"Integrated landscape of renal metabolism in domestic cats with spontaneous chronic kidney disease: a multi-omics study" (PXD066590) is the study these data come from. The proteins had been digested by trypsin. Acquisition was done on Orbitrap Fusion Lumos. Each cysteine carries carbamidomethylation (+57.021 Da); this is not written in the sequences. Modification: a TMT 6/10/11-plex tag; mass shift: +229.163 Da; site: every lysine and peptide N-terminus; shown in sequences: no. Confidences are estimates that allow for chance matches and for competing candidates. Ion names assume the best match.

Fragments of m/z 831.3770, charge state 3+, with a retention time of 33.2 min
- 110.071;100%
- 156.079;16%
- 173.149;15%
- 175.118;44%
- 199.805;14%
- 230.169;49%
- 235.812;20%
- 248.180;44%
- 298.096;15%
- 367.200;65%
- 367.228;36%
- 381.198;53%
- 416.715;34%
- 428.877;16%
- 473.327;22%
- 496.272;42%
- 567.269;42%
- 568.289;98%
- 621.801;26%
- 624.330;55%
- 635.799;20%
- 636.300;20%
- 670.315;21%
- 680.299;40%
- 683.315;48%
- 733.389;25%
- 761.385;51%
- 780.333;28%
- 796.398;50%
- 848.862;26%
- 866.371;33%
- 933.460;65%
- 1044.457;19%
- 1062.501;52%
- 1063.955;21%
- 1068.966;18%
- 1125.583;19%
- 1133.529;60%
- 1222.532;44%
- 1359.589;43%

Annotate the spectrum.
m/z 110.071: immonium H
m/z 175.118: y1
m/z 230.169: cleaved tag
m/z 298.096: internal HC
m/z 367.228: b1
m/z 381.198: b4^2
m/z 416.715: b5^2
m/z 496.272: b2
m/z 567.269: b7^2
m/z 568.289: y4
m/z 624.330: b3
m/z 635.799: b8^2
m/z 636.300: b8^2 13C
m/z 680.299: y10^2
m/z 683.315: y5
m/z 733.389: a4
m/z 761.385: b4
m/z 780.333: b10^2
m/z 796.398: y6
m/z 848.862: b11^2
m/z 866.371: y13^2
m/z 933.460: y7
m/z 1044.457: b14^2
m/z 1062.501: y8
m/z 1133.529: b7
m/z 1222.532: y9
m/z 1359.589: y10

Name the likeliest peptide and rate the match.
{"HEQHAWDHCEHLDYVMR": "confident, 99%"}

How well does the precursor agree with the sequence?
The mass error is -0.8 ppm, as the calculated m/z is 831.3777.

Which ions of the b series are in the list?
b1, b2, b3, b4, b5, b7, b8, b10, b11 and b14.

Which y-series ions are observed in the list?
y1, y4, y5, y6, y7, y8, y9, y10 and y13.

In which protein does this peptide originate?
NADH dehydrogenase [ubiquinone] 1 beta subcomplex subunit 7 (NDUFB7, A0ABI8AS26), residues 82 to 98.